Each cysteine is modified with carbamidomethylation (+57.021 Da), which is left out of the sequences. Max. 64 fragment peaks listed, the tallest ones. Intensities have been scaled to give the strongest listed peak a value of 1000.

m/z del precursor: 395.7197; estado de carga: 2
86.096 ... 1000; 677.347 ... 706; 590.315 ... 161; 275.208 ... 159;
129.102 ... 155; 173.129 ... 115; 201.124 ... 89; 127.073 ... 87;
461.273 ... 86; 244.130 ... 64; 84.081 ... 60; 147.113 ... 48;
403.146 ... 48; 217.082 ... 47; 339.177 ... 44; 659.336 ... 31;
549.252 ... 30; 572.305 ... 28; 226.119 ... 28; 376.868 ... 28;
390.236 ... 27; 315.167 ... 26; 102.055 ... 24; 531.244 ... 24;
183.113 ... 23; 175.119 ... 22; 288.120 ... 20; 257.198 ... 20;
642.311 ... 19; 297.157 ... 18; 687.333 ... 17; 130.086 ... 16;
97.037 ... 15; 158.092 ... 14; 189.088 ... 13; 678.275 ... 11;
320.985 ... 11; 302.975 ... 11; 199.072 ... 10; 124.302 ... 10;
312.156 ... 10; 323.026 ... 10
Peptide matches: {"ISEADKK": "99%"}
Modified residues: none
Elemental formula: C33H59N9O13
Theoretical neutral mass: 789.4232 Da
Share of listed intensity explained: 90%
Bond coverage: 6 of 6
Protein match: Heat shock 70 kDa protein 1A (HSPA1A, P0DMV8)
Observed mass: 789.425 Da
Residues whose order the peaks leave open: none
Marked peaks:
ion	m/z
imm K-NH3	84.081
imm L/I	86.096
imm E	102.055
y_1-H2O	129.102
y_1-NH3	130.086
y_1	147.113
a_2	173.129
b_2-H2O	183.113
internal SE-CO	189.088
internal SE-H2O	199.072
b_2	201.124
internal SE	217.082
internal DK	244.130
y_2-H2O	257.198
y_2	275.208
internal SEA	288.120
b_3-H2O	312.156
internal ADK	315.167
y_6(2+)	339.177
y_3	390.236
internal SEAD	403.146
y_4	461.273
y_5-H2O	572.305
y_5	590.315
y_6-H2O	659.336
y_6	677.347

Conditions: Source species: Homo sapiens. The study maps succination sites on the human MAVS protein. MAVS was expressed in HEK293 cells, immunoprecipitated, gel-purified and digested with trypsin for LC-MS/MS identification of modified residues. Conditions of this sample: strain: HEK293; material: immunoprecipitated MAVS protein gel band; genotype: MAVS overexpression (plasmid transfection); time: 24 h after transfection; extract: MAVS immunoprecipitation, in-gel trypsin digest. Enzyme: trypsin. Instrument and fragmentation method: Orbitrap Exploris 480, HCD.